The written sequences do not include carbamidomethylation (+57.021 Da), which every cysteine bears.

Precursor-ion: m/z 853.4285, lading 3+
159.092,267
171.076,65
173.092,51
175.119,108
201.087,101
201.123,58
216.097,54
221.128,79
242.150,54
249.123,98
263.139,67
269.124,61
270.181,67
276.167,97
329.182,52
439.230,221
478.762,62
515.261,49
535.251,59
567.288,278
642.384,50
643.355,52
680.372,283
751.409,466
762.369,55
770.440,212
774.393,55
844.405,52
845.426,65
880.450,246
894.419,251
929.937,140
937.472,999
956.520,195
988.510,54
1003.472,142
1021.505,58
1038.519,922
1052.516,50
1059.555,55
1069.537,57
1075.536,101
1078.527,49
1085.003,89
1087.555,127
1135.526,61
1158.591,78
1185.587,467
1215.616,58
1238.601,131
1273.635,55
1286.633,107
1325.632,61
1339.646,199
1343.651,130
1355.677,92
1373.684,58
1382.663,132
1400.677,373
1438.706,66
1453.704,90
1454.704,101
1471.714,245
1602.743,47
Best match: EAIKSLQWMAGGTFTGEALQYTR
Confidence: 0.99
Also possible: none
Chemical formula: C114H176N30O35S
Calculated monoisotopic mass: 2557.2635 Da
Mass error: +0.1 ppm
Share of listed intensity explained: 76%
From protein: Collagen alpha-1(VI) chain (COL6A1, P12109)
Precursor neutral mass: 2557.264 Da
Residues the ladder does not order: E1-A2, I3-L6
Peak labels: imm W at 159.09, a2 at 173.09, y1 at 175.12, b2 at 201.09, internal SL at 201.12, internal GGT at 216.10, internal TF-28 at 221.13, internal LQ at 242.15, internal TF at 249.12, y2 at 276.17, internal SLQ at 329.18, y3 at 439.23, b8(2+) at 478.76, internal SLQW at 515.26, y4 at 567.29, b6 at 642.38, y5 at 680.37, y6 at 751.41, b7 at 770.44, y7 at 880.45, y8 at 937.47, b8 at 956.52, y9 at 1038.52, b9 at 1087.56, b10 at 1158.59, y10 at 1185.59, b11 at 1215.62, y11 at 1286.63, y12 at 1343.65, b13-18 at 1355.68, b13 at 1373.68, y13-18 at 1382.66, y13 at 1400.68, y14-18 at 1453.70, y14-18 13C at 1454.70, y14 at 1471.71, y15 at 1602.74

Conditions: Species of origin: Homo sapiens. The study characterizes the extracellular matrix of primary liver cancers (hepatocellular carcinoma and cholangiocarcinoma) by decellularizing tumor and adjacent liver tissue and profiling the matrix proteome, alongside mechanical testing. Tumor and adjacent non-tumor matrix scaffolds from patients were analyzed by label-free proteomics, some with repeat injections. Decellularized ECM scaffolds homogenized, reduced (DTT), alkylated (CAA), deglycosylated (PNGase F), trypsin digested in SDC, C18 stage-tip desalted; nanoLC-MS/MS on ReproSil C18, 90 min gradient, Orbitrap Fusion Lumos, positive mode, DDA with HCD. Proteins were proteolysed with trypsin. Spectra from Orbitrap Fusion Lumos, fragmentation method HCD.